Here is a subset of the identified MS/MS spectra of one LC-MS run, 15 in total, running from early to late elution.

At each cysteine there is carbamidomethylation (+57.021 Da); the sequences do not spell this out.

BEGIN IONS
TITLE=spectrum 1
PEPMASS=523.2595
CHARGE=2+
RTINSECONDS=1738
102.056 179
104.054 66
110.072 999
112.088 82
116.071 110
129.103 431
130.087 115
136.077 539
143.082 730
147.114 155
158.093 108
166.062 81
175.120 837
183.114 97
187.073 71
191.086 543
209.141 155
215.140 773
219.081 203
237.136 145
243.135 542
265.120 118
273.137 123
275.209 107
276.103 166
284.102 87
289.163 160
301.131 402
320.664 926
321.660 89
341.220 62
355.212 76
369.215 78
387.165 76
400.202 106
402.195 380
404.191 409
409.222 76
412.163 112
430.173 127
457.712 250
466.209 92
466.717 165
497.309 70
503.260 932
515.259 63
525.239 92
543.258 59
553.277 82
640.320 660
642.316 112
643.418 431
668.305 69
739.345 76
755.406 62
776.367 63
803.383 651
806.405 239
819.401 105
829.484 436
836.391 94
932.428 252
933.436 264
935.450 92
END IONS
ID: IEYHVNDR
Certainty: confident, 99%
Other candidates: none in contention
Modified residues: none
Formula: C45H68N14O15
Mass error: +5.3 ppm
Protein match: Acetyl-CoA carboxylase (ACC1, A0A1D8PRR7)
Residues: 1155-1162
Residues whose order the peaks leave open: N6-D7
Marked peaks: 110.072 (imm H) | 503.260 (y4) | 320.664 (y5²⁺) | 175.120 (y1) | 215.140 (a2) | 640.320 (y5) | 803.383 (y6) | 243.135 (b2) | 136.077 (imm Y) | 404.191 (y3) | 301.131 (YH internal) | 402.195 (y6²⁺) | 933.436 (y7 iso1) | 932.428 (y7) | 457.712 (y7-H2O²⁺) | 102.056 (imm E) | 466.717 (y7²⁺) | 209.141 (HV-CO internal) | 237.136 (HV internal) | 430.173 (EYH internal) | 273.137 (YH-CO internal) | 412.163 (EYH-H2O internal) | 158.093 (y1-NH3) | 400.202 (YHV internal) | 466.209 (HVND internal) | 112.088 (imm R-NH3) | 739.345 (b6-NH3) | 387.165 (y3-NH3) | 543.258 (b4)

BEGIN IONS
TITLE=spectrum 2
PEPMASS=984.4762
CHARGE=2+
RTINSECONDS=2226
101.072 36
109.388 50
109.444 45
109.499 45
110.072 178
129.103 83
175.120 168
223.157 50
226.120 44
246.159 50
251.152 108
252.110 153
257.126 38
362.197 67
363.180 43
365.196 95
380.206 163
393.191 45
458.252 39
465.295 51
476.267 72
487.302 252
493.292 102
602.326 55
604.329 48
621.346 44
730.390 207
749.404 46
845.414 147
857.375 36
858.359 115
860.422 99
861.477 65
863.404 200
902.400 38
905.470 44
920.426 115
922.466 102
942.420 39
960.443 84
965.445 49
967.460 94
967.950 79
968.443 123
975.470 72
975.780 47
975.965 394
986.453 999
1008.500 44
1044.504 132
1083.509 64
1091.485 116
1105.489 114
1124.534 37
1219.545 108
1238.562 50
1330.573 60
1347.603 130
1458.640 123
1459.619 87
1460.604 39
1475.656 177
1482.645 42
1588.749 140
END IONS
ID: KNHLQQQMDDQDQLAR
Certainty: confident, 99%
Other candidates: none in contention
Modified residues: none
Formula: C79H130N28O29S
Mass error: +5.0 ppm
Protein match: Vacuolar-sorting protein SNF7 (SNF7, Q5ABD0)
Residues: 35-50
Residues whose order the peaks leave open: Q13-L14
Marked peaks: 975.965 (prec-NH3²⁺) | 487.302 (y4) | 730.390 (y6) | 863.404 (y14²⁺) | 110.072 (imm H) | 1475.656 (y12) | 175.120 (y1) | 380.206 (b3) | 252.110 (NH internal) | 845.414 (y7) | 1588.749 (y13) | 1347.603 (y11) | 1458.640 (y12-NH3) | 1091.485 (y9) | 920.426 (y15²⁺) | 1219.545 (y10) | 251.152 (HL internal) | 493.292 (b4) | 365.196 (NHL internal) | 960.443 (y8) | 476.267 (b4-NH3) | 975.470 (prec-H2O²⁺) | 362.197 (b3-H2O) | 1330.573 (y11-NH3) | 602.326 (y5) | 465.295 (a4) | 246.159 (y2) | 223.157 (HL-CO internal) | 1238.562 (b10) | 604.329 (b5-NH3) | 749.404 (b6) | 226.120 (b2-NH3) | 1008.500 (b8) | 621.346 (b5) | 363.180 (b3-NH3) | 942.420 (y8-H2O) | 257.126 (QQ internal) | 101.072 (imm Q)

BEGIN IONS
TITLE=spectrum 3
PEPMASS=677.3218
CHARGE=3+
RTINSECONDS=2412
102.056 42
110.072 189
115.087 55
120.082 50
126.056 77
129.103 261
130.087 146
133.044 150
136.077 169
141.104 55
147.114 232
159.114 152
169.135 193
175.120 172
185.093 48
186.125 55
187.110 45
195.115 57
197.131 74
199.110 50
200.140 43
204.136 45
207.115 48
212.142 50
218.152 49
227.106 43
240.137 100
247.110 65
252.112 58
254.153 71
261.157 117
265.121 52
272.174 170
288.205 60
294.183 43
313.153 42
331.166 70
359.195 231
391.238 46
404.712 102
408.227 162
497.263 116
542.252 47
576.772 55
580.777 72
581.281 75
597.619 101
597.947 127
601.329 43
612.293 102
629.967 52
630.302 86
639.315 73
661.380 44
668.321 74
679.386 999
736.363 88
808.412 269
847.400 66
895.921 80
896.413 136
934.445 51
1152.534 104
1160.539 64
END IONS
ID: AAPPPVSEEPSCPVDHNAR
Certainty: fairly confident, 90%
Other candidates: none in contention
Modified residues: only the fixed ones
Formula: C85H132N26O30S
Mass error: +5.5 ppm
Protein match: Holocytochrome c-type synthase (CYT2, Q5AMR8)
Residues: 33-51
Residues whose order the peaks leave open: P5-E9, P10-C12, P13-V14, H16-A18
Marked peaks: 808.412 (y7) | 110.072 (imm H) | 175.120 (y1) | 133.044 (imm C(cam)) | 497.263 (y4) | 1152.534 (y10) | 404.712 (y7²⁺) | 612.293 (y5) | 597.619 (y16³⁺) | 240.137 (b3) | 630.302 (y17³⁺ iso1) | 895.921 (y16²⁺) | 847.400 (y15²⁺) | 576.772 (y10²⁺) | 115.087 (a2) | 629.967 (y17³⁺) | 212.142 (a3) | 542.252 (PVSEE internal) | 391.238 (PPPV internal) | 294.183 (PPV internal) | 102.056 (imm E)

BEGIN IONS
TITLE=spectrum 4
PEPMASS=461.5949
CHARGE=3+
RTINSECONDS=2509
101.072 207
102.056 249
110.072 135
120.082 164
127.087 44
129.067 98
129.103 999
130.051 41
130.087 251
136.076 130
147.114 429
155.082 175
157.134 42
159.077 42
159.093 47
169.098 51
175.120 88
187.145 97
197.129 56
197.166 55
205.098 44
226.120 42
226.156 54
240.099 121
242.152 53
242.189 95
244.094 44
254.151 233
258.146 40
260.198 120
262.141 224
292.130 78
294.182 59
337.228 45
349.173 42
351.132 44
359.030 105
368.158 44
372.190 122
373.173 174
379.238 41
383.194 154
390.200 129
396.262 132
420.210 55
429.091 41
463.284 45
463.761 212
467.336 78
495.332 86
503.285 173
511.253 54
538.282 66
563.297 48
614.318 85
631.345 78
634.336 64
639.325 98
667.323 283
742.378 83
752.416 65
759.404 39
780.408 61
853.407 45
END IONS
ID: KIPGVEQQIQDK
Certainty: confident, 99%
Other candidates: none in contention
Modified residues: none
Formula: C60H103N17O20
Mass error: +4.6 ppm
Protein match: NADH-ubiquinone oxidoreductase (CAALFM_CR02620CA, Q5A222)
Residues: 134-145
Residues whose order the peaks leave open: K1-I2, P3-G4
Marked peaks: 129.103 (y1-H2O) | 147.114 (y1) | 130.087 (y1-NH3) | 102.056 (imm E) | 254.151 (PGV internal) | 262.141 (y2) | 101.072 (imm Q) | 373.173 (y3-NH3) | 503.285 (y4) | 383.194 (PGVE internal) | 396.262 (b4) | 390.200 (y3) | 372.190 (y3-H2O) | 242.189 (b2) | 495.332 (b5) | 614.318 (y5-NH3) | 742.378 (y6-NH3) | 467.336 (a5) | 631.345 (y5) | 511.253 (PGVEQ internal) | 379.238 (b4-NH3) | 759.404 (y6)

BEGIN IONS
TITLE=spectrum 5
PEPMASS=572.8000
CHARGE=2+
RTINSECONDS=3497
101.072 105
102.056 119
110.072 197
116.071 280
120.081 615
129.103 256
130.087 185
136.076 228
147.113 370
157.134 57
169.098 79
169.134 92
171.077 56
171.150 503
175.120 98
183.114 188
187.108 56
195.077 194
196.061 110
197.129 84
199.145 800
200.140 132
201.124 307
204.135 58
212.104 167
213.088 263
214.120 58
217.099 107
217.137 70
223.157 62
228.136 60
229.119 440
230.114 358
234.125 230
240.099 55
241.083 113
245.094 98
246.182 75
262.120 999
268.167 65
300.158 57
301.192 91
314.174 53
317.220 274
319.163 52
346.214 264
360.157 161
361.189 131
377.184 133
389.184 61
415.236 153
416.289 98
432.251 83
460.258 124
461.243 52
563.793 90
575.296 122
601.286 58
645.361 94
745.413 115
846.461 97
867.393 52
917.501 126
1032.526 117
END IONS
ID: QEELNVDGIK
Certainty: fairly confident, 90%
Other candidates: none in contention
Modified residues: none
Formula: C48H81N13O19
Mass error: +7.2 ppm
Protein match: ATP-dependent RNA helicase DBP5 (DBP5, Q5AJD0)
Residues: 354-363
Residues whose order the peaks leave open: Q1-L4, N5-V6, G8-I9
Marked peaks: 147.113 (y1) | 230.114 (a2) | 317.220 (y3) | 129.103 (y1-H2O) | 130.087 (y1-NH3) | 102.056 (imm E) | 241.083 (b2-NH3) | 101.072 (a1) | 645.361 (y6) | 563.793 (prec-H2O²⁺) | 432.251 (y4) | 240.099 (b2-H2O) | 314.174 (y6-H2O²⁺) | 867.393 (b8-H2O)

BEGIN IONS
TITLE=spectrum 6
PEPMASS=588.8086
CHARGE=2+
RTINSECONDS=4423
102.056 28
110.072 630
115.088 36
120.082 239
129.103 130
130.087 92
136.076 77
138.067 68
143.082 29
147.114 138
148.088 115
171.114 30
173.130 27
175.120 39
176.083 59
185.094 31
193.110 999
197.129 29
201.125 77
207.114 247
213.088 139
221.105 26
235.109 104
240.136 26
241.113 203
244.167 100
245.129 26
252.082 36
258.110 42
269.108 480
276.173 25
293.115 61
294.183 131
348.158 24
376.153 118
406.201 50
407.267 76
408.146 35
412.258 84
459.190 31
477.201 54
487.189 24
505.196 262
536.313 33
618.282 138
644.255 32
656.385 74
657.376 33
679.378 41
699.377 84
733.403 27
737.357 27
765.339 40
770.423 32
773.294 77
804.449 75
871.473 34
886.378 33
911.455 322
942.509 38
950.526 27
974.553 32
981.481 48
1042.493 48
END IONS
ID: SFATNPFPAPK
Certainty: confident, 99%
Other candidates: none in contention
Modified residues: none
Formula: C56H81N13O15
Mass error: +4.4 ppm
Protein match: Peroxisomal hydratase-dehydrogenase-epimerase (FOX2, A0A1D8PJ13)
Residues: 774-784
Residues whose order the peaks leave open: S1-F2, P6-F7, P8-A9
Marked peaks: 207.114 (a2) | 120.082 (imm F) | 147.114 (y1) | 129.103 (y1-H2O) | 235.109 (b2) | 244.167 (y2) | 130.087 (y1-NH3) | 412.258 (y4) | 656.385 (y6) | 942.509 (y9) | 871.473 (y8) | 770.423 (y7)

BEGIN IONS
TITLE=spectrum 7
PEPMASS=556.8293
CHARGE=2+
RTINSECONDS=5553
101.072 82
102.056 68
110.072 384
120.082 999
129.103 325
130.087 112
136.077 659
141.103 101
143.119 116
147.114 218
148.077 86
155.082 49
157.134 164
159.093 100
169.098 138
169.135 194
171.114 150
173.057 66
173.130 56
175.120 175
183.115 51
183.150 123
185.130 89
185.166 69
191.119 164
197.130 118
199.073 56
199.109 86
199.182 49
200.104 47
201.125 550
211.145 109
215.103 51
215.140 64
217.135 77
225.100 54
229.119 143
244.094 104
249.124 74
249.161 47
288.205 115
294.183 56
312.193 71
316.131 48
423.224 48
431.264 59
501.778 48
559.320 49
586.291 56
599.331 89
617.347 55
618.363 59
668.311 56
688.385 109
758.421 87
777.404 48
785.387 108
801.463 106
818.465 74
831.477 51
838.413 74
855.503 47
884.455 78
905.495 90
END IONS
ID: TPLIAWGAGVK
Certainty: fairly confident, 90%
Other candidates: none in contention
Modified residues: none
Formula: C53H85N13O13
Mass error: +4.6 ppm
Protein match: GPI ethanolamine phosphate transferase 1 (MCD4, Q5A3M6)
Residues: 290-300
Residues whose order the peaks leave open: T1-P2, G7-V10
Marked peaks: 129.103 (y1-H2O) | 147.114 (y1) | 171.114 (a2) | 130.087 (y1-NH3) | 688.385 (y7) | 801.463 (y8) | 159.093 (imm W) | 199.109 (b2) | 312.193 (b3) | 431.264 (y5) | 294.183 (b3-H2O) | 617.347 (y6)
Further peaks fit a co-eluting peptide: DIVAQYFEK, charge 2, m/z 556.79; its peaks: 229.119 (b2) | 423.224 (y3) | 586.291 (y4) | 785.387 (y6) | 884.455 (y7)

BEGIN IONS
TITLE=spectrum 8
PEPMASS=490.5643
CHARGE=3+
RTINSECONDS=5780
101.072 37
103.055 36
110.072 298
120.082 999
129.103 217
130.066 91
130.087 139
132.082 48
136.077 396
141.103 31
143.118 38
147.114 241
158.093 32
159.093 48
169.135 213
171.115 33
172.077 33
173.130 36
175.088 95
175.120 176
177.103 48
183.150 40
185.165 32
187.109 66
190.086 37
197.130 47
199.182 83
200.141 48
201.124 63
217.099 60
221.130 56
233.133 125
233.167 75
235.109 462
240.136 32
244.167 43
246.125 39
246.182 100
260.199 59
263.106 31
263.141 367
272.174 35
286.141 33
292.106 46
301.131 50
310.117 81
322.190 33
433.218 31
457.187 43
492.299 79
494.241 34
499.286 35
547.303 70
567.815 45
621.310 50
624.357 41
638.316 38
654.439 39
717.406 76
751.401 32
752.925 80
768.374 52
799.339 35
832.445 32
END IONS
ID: DFGDHFIDNYVK
Certainty: fairly confident, 90%
Other candidates: none in contention
Modified residues: none
Formula: C68H92N16O21
Mass error: +6.0 ppm
Protein match: Protein kinase (ABC1, A0A1D8PCI9)
Residues: 434-445
Residues whose order the peaks leave open: D1-F2, G3-F6, D8-Y10
Marked peaks: 120.082 (imm F) | 235.109 (a2) | 136.077 (imm Y) | 263.141 (YV internal) | 110.072 (imm H) | 147.114 (y1) | 129.103 (y1-H2O) | 130.087 (y1-NH3) | 246.182 (y2) | 310.117 (GDH internal) | 457.187 (FGDH internal) | 638.316 (y5) | 751.401 (y6) | 263.106 (b2)

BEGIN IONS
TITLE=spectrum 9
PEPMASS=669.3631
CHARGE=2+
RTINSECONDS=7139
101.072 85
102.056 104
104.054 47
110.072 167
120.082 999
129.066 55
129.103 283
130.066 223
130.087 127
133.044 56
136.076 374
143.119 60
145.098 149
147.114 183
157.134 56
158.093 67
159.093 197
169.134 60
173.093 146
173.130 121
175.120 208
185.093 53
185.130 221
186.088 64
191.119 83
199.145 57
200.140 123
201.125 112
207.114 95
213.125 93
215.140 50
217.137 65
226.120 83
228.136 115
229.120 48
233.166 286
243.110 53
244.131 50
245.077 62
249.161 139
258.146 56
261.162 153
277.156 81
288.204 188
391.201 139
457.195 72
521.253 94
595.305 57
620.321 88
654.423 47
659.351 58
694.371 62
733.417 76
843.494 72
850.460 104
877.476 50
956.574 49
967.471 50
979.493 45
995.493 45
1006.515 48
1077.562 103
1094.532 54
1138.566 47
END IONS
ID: LFAEDINQFIK
Certainty: fairly confident, 90%
Other candidates: none in contention
Modified residues: none
Formula: C63H96N14O18
Mass error: +6.7 ppm
Protein match: Sog2p (SOG2, Q59WC1)
Residues: 654-664
Residues whose order the peaks leave open: L1-F2, D5-I10
Marked peaks: 120.082 (imm F) | 233.166 (a2) | 129.103 (y1-H2O) | 147.114 (y1) | 261.162 (b2) | 130.087 (y1-NH3) | 102.056 (imm E) | 1077.562 (y9) | 101.072 (imm Q) | 877.476 (y7) | 1006.515 (y8)

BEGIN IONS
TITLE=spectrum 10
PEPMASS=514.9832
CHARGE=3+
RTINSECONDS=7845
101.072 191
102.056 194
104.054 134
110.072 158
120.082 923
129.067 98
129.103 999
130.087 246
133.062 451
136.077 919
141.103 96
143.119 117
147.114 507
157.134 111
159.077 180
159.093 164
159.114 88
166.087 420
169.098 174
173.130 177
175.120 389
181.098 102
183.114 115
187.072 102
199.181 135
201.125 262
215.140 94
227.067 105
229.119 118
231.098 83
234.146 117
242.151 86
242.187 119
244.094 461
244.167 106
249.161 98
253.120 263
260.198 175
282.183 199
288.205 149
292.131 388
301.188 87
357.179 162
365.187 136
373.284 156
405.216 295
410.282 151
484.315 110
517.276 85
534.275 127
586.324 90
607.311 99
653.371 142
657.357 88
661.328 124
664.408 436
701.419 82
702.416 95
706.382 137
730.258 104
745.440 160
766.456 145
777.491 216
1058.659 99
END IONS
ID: DQLKPALLYQLLK
Certainty: confident, 99%
Other candidates: none in contention
Modified residues: none
Formula: C73H123N17O19
Mass error: +6.2 ppm
Protein match: ATP-dependent RNA helicase DRS1 (DRS1, Q5ACK7)
Residues: 358-370
Residues whose order the peaks leave open: D1-Q2, P5-A6, Y9-Q10
Marked peaks: 129.103 (y1-H2O) | 136.077 (imm Y) | 147.114 (y1) | 244.094 (b2) | 664.408 (y5) | 405.216 (LYQ internal) | 130.087 (y1-NH3) | 777.491 (y6) | 282.183 (PAL internal) | 101.072 (imm Q) | 260.198 (y2) | 357.179 (b3) | 373.284 (y3) | 410.282 (LKPA internal) | 766.456 (b7) | 653.371 (b6) | 242.187 (y2-H2O) | 484.315 (y4-NH3) | 227.067 (b2-NH3) | 1058.659 (y9)

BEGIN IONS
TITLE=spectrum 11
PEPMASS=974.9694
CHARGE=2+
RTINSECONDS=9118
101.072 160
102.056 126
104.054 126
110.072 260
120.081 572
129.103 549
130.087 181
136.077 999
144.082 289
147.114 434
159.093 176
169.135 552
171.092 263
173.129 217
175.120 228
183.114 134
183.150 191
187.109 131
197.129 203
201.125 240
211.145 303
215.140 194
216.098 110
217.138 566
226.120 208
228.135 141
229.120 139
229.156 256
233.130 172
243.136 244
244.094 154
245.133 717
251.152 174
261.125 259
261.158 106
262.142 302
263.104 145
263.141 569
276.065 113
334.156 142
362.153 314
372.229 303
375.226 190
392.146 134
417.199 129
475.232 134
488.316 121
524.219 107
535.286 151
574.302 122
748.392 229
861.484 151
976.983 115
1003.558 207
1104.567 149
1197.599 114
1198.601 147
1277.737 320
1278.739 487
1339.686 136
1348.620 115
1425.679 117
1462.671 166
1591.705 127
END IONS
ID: LMLENDENEIMELIDK
Certainty: confident, 99%
Other candidates: none in contention
Modified residues: none
Formula: C82H137N19O31S2
Mass error: +3.8 ppm
Protein match: Uncharacterized protein (FOB64_000518, A0A8H6C4B8)
Residues: 411-426
Residues whose order the peaks leave open: L1-M2, D6-E7, N8-E9, M11-E12
Marked peaks: 245.133 (b2) | 217.138 (a2) | 129.103 (y1-H2O) | 147.114 (y1) | 262.142 (y2) | 748.392 (y6) | 375.226 (y3) | 130.087 (y1-NH3) | 1462.671 (y12) | 861.484 (y7) | 1104.567 (y9) | 1591.705 (y13) | 102.056 (imm E) | 104.054 (imm M) | 488.316 (y4) | 1348.620 (y11)

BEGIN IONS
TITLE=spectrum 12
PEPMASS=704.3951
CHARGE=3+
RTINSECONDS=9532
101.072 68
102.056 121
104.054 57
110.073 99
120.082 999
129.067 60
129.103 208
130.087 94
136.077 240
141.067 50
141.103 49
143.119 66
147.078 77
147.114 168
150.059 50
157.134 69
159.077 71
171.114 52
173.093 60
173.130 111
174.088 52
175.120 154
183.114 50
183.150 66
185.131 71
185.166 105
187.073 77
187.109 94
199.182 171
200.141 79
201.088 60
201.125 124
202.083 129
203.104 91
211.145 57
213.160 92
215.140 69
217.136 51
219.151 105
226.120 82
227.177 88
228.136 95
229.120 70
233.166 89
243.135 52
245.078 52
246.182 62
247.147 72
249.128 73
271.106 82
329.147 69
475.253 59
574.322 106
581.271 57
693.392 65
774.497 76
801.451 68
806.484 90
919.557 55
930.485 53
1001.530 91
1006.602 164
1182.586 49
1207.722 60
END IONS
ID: LLGSVILDEGIAENIVNDVK
Certainty: fairly confident, 90%
Other candidates: none in contention
Modified residues: none
Formula: C93H159N23O32
Mass error: +5.4 ppm
Protein match: Bifunctional AAA family ATPase chaperone/translocase (CAALFM_CR05970CA, Q5A283)
Residues: 211-230
Residues whose order the peaks leave open: G3-I11, N14-I15, N17-D18
Marked peaks: 129.103 (y1-H2O) | 199.182 (a2) | 147.114 (y1) | 102.056 (imm E) | 574.322 (y5) | 130.087 (y1-NH3) | 1001.530 (y9) | 227.177 (b2) | 801.451 (y7) | 246.182 (y2) | 475.253 (y4) | 930.485 (y8)

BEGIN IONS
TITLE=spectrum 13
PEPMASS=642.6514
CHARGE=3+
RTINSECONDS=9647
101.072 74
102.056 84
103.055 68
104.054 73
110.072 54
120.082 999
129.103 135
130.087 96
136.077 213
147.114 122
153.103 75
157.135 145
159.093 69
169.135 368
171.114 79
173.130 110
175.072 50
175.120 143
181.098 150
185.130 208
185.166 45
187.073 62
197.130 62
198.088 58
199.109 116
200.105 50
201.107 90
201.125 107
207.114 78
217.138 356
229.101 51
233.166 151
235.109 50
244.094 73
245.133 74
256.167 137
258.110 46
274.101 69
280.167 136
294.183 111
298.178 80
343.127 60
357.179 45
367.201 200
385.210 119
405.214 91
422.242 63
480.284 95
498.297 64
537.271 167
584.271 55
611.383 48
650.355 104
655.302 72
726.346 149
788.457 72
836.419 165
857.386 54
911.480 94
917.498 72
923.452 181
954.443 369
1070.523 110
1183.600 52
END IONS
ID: DSTGVIAQSLPMAAMFMR
Certainty: fairly confident, 90%
Other candidates: none in contention
Modified residues: none
Formula: C82H136N22O25S3
Mass error: +5.9 ppm
Protein match: Uncharacterized protein (CAALFM_C601210WA, A0A1D8PPK2)
Residues: 23-40
Residues whose order the peaks leave open: D1-L10, M15-M17
Marked peaks: 120.082 (imm F) | 954.443 (y8) | 726.346 (y6) | 175.120 (y1) | 280.167 (SLP-H2O internal) | 298.178 (SLP internal) | 101.072 (imm Q) | 104.054 (imm M) | 655.302 (y5) | 343.127 (b4-H2O) | 584.271 (y4) | 857.386 (y7) | 175.072 (a2)
Further peaks fit a co-eluting peptide: IMPTVSILFSGEIDQFK, charge 3, m/z 642.34; its peaks: 147.114 (y1) | 245.133 (b2) | 294.183 (y2) | 422.242 (y3) | 537.271 (y4) | 650.355 (y5) | 836.419 (y7) | 923.452 (y8) | 1070.523 (y9) | 1183.600 (y10)

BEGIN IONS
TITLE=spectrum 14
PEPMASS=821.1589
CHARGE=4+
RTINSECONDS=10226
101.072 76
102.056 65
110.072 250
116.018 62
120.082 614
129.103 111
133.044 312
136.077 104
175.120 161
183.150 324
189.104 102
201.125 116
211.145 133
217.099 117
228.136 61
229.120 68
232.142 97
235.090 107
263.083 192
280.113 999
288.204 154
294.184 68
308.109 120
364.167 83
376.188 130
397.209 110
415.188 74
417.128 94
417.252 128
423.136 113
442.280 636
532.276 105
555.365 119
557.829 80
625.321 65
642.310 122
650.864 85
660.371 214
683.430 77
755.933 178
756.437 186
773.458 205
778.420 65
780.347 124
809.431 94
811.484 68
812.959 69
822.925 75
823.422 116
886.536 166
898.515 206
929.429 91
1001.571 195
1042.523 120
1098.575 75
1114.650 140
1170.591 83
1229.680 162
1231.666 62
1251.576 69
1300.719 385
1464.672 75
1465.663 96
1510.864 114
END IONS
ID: CFDDADIIHINDEVNPIADLDIIKDELR
Certainty: confident, 99%
Other candidates: none in contention
Modified residues: only the fixed ones
Formula: C142H225N37O50S
Mass error: +4.4 ppm
Protein match: Obg-like ATPase 1 (YBN5, A0A1D8PDE8)
Residues: 126-153
Residues whose order the peaks leave open: C1-F2, D4-V14, P16-I17
Marked peaks: 280.113 (a2) | 120.082 (imm F) | 1300.719 (y11) | 183.150 (PI-CO internal) | 133.044 (a1) | 110.072 (imm H) | 660.371 (y5) | 773.458 (y6) | 1001.571 (y8) | 756.437 (y6-NH3) | 755.933 (y13²⁺) | 886.536 (y7) | 1229.680 (y10) | 175.120 (y1) | 288.204 (y2) | 1114.650 (y9) | 211.145 (PI internal) | 417.252 (y3) | 308.109 (b2) | 201.125 (DI-CO internal) | 1510.864 (y13) | 423.136 (b3) | 397.209 (PIAD internal) | 532.276 (y4) | 417.128 (DDAD internal) | 650.864 (y11²⁺) | 557.829 (y9²⁺) | 415.188 (DADI internal) | 812.959 (y14²⁺) | 229.120 (DI internal) | 625.321 (PIADLD internal) | 102.056 (imm E) | 228.136 (IN internal)
Further peaks fit a co-eluting peptide: FSFLSNIPTLSQDISQQIPIGR, charge 3, m/z 821.11; its peaks: 232.142 (y2) | 442.280 (y4) | 555.365 (y5) | 811.484 (y7) | 898.515 (y8)

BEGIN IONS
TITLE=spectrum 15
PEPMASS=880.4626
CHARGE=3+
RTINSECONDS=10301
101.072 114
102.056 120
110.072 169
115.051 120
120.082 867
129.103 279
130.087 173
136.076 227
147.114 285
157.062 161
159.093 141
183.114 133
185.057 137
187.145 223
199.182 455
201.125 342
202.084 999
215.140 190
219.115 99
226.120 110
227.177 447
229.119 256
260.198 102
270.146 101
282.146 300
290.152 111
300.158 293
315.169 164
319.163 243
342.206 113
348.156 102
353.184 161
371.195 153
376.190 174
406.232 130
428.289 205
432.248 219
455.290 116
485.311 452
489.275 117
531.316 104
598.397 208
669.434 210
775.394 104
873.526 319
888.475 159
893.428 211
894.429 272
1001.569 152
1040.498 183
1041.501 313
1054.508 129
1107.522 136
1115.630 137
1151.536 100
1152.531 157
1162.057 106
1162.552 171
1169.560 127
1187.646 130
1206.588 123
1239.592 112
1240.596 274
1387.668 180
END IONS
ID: LLLDFPSYFENNANQGFALGPALK
Certainty: fairly confident, 90%
Other candidates: none in contention
Modified residues: none
Formula: C124H183N29O35
Mass error: +8.6 ppm
Protein match: Protein transport protein SEC24 (SEC24, Q5AQ76)
Residues: 400-423
Residues whose order the peaks leave open: L3-D4, F5-A13, N14-Q15, G16-F17, P21-A22
Marked peaks: 120.082 (imm F) | 199.182 (a2) | 485.311 (y5) | 227.177 (b2) | 873.526 (y9) | 147.114 (y1) | 129.103 (y1-H2O) | 136.076 (imm Y) | 669.434 (y7) | 598.397 (y6) | 428.289 (y4) | 376.190 (LDF internal) | 130.087 (y1-NH3) | 1115.630 (y11) | 102.056 (imm E) | 489.275 (LLDF internal) | 455.290 (b4) | 101.072 (imm Q) | 342.206 (LLD internal) | 226.120 (GPA internal) | 348.156 (PSY internal) | 260.198 (y2)
Further peaks fit a co-eluting peptide: SNLSEFTGDSHFQWIIEDVLGDK, charge 3, m/z 879.76; its peaks: 202.084 (b2) | 315.169 (b3) | 319.163 (y3) | 432.248 (y4) | 531.316 (y5) | 888.475 (y8) | 1187.646 (y10)

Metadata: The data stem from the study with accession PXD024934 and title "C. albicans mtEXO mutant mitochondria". The analysed material came from Candida albicans. Recorded for this sample: material: isolated mitochondria; extract: FASP trypsin digest. Digest: trypsin. Spectra were recorded on LTQ Orbitrap Elite using HCD fragmentation.